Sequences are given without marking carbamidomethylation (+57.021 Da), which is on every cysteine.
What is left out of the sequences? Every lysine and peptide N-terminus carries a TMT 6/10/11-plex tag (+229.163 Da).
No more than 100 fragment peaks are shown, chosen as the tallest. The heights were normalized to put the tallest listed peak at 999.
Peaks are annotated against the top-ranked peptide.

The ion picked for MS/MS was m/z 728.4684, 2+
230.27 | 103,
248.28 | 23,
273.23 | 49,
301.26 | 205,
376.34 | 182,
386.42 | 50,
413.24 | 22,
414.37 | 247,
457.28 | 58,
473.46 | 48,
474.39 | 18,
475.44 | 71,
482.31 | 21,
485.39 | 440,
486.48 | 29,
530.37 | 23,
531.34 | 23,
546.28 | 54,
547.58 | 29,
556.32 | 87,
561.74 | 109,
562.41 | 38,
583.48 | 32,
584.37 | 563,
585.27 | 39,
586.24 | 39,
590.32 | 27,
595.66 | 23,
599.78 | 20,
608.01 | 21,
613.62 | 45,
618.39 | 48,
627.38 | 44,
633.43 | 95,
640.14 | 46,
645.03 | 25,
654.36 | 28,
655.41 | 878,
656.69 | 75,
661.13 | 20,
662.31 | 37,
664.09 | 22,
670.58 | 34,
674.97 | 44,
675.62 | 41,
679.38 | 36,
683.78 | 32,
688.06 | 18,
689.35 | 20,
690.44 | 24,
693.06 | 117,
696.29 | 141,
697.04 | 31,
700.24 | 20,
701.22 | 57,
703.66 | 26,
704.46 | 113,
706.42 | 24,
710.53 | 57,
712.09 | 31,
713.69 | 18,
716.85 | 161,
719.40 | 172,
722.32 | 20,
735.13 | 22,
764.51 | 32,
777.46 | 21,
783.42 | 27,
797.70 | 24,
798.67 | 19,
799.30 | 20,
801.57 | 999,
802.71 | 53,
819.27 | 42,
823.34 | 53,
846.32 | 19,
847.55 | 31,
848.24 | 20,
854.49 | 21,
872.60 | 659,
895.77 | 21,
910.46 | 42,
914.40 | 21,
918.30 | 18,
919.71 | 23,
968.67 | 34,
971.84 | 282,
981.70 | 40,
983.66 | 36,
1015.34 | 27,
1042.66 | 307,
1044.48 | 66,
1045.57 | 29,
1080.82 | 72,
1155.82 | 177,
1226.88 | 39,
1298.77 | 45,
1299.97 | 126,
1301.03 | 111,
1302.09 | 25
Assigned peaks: 273.23 is a1, 301.26 is b1, 376.34 is y1, 386.42 is a2, 414.37 is b2, 475.44 is y2, 485.39 is b3, 556.32 is a4, 584.37 is b4, 585.27 is b4 13C, 633.43 is y4, 655.41 is b5, 704.46 is y5, 719.40 is parent-H2O++, 801.57 is y6, 802.71 is y6 13C, 854.49 is y7-H2O, 872.60 is y7, 971.84 is y8, 981.70 is b9, 1042.66 is y9, 1080.82 is b10, 1155.82 is y10
Candidate: AIAVAPASAVK
Conf.: 99%
Elemental formula: C61[13C]8H120N14[15N]2O17
Precursor mass error: -0.3 ppm
Share of listed intensity explained: 65%
Cleavages seen: 9 of 10
Protein: cAMP-dependent protein kinase type I regulatory subunit (PAPYR_9210, A0ABQ8UAK6)
Residues: 112-122
Precursor neutral mass: 1454.922 Da
Termini: one end was not made by the enzyme
Order not shown by the fragments: S8-A9

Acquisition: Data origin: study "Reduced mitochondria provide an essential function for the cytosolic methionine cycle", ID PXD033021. organism=Paratrimastix pyriformis. Sample conditions: material: cells; tmt channels: differential centrifugation subcellular fractions (LOPIT). The proteins underwent trypsin digestion. How were the spectra acquired? On Orbitrap Fusion, using CID. Fragment masses are of low resolution, good to about 0.5 m/z.